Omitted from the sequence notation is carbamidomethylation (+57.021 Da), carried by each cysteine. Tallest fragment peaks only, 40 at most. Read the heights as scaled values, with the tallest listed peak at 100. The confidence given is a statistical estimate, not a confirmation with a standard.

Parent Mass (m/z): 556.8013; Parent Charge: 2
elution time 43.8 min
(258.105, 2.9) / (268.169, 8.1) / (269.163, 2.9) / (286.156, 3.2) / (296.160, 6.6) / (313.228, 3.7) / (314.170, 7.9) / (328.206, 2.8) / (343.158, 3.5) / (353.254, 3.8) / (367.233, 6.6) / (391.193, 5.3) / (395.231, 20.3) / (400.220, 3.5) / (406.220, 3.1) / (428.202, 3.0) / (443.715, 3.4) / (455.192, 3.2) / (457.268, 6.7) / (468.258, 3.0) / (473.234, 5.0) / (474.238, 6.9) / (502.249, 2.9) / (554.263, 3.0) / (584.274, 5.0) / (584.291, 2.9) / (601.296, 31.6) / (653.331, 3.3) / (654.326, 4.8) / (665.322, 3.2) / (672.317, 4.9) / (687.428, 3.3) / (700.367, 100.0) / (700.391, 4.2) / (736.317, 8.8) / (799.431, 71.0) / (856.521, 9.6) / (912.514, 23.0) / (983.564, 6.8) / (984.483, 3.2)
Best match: EAIVVQYYK
Confidence: 99%
Could also be: none
Modifications: none
Elemental formula: C53H81N11O15
Theoretical neutral mass: 1111.5914 Da
Precursor error: -3.0 ppm
Share of listed intensity explained: 71%
From protein: Substrate import-associated zinc metallohydrolase lipoprotein (SAMN05444388_11093, A0A1M5SS23)
Protein's organism: Flavobacterium johnsoniae
Measured neutral mass: 1111.588 Da
Order not fixed by the main ion series: Y7-K9
Peak identities:
473.234,y3
601.296,y4
700.367,y5
799.431,y6
400.220,y6^2
912.514,y7
983.564,y8
314.170,b3
584.274,y4-17
296.160,b3-18
395.231,b4-18
391.193,int. VQY
455.192,int. QYY

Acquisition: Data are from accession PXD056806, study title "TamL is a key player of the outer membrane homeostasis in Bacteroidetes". Sample organism: Flavobacterium johnsoniae. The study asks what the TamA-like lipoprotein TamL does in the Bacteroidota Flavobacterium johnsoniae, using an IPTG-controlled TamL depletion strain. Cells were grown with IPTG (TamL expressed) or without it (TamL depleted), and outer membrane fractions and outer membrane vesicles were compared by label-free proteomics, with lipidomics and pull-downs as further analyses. Experimental condition: medium: CYE medium. The digest was prepared with trypsin. Data were collected on timsTOF Pro.